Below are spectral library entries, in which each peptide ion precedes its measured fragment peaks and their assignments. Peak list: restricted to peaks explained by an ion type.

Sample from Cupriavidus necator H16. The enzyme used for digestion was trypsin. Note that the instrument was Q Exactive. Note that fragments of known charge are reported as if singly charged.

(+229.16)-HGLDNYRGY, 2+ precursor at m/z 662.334
BEGIN PEAKS
mz 110.07 intens 60 (immonium H)
mz 136.08 intens 168 (immonium Y)
mz 230.17 intens 1000 (cleaved tag)
mz 339.24 intens 64 (a1)
mz 367.23 intens 92 (b1)
mz 652.37 intens 60 (b4)
mz 672.31 intens 224 (y5)
mz 766.41 intens 97 (b5)
mz 957.44 intens 167 (y8)
mz 1085.57 intens 60 (b7)
mz 1323.67 intens 511 (p)
END PEAKS
Reliability: confident, 98%

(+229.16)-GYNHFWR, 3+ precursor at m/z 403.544
BEGIN PEAKS
mz 110.07 intens 1000 (immonium H)
mz 112.09 intens 56 (immonium R-NH3)
mz 120.08 intens 339 (immonium F)
mz 136.08 intens 103 (immonium Y)
mz 158.09 intens 110 (y1-NH3)
mz 159.09 intens 76 (immonium W)
mz 175.12 intens 448 (y1)
mz 230.17 intens 339 (cleaved tag)
mz 287.19 intens 163 (b1)
mz 344.17 intens 86 (y2-NH3)
mz 361.20 intens 279 (y2)
mz 422.26 intens 138 (a2)
mz 450.26 intens 170 (b2)
mz 508.27 intens 342 (y3)
mz 536.31 intens 128 (a3)
mz 564.30 intens 312 (b3)
mz 645.33 intens 104 (y4)
mz 684.33 intens 124 (b4-NH3)
END PEAKS
Reliability: confident, 99%

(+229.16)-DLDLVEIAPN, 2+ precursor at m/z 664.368
BEGIN PEAKS
mz 102.06 intens 100 (immonium E)
mz 133.06 intens 97 (y1)
mz 141.10 intens 43 (int(AP-CO))
mz 169.10 intens 67 (int(AP))
mz 213.09 intens 159 (y2-NH3)
mz 230.12 intens 1000 (y2)
mz 230.17 intens 281 (cleaved tag)
mz 301.15 intens 74 (y3)
mz 345.20 intens 64 (b1)
mz 458.28 intens 44 (b2)
mz 573.31 intens 337 (b3)
mz 686.40 intens 370 (b4)
mz 757.47 intens 44 (a5)
mz 785.46 intens 276 (b5)
mz 886.51 intens 62 (a6)
mz 914.51 intens 701 (b6)
mz 1027.59 intens 147 (b7)
mz 1098.63 intens 73 (b8)
END PEAKS
Reliability: confident, 99%